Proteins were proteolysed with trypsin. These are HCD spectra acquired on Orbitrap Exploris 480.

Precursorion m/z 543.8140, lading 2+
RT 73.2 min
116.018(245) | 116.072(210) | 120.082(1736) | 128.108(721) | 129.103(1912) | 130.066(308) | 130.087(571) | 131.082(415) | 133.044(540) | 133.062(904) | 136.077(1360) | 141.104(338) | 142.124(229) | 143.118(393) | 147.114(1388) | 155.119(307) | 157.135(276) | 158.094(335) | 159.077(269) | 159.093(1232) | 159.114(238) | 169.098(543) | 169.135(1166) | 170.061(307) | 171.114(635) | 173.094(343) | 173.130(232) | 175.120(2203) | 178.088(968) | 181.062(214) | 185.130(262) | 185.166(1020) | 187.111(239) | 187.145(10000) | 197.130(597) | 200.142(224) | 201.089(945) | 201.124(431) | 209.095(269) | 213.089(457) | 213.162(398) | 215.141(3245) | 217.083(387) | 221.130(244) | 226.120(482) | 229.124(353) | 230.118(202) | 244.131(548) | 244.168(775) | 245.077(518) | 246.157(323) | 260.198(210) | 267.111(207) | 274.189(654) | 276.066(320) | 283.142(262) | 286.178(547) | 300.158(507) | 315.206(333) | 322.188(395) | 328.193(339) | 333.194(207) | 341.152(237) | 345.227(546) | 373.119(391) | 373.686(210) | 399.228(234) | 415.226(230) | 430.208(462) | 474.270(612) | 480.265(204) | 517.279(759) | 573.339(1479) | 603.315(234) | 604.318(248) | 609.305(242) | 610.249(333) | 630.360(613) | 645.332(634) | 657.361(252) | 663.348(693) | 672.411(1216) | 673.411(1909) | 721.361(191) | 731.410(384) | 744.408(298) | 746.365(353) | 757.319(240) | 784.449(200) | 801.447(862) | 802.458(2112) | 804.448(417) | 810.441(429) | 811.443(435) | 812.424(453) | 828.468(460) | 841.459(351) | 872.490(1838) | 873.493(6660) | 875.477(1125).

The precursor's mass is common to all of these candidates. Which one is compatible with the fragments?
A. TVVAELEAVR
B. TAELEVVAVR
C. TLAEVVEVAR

C, i.e. TLAEVVEVAR. How many b and y ions match? 5 for A, 6 for B and 11 for C.

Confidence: secure
What each peak is: 158.094 = y(1)-NH3; 175.120 = y(1); 187.145 = a(2); 197.130 = b(2)-H2O; 215.141 = b(2); 246.157 = y(2); 286.178 = b(3); 300.158 = internal-AEV; 328.193 = y(6)-NH3^2; 345.227 = y(3); 399.228 = internal-AEVV; 415.226 = b(4); 474.270 = y(4); 573.339 = y(5); 672.411 = y(6); 801.447 = y(7); 872.490 = y(8)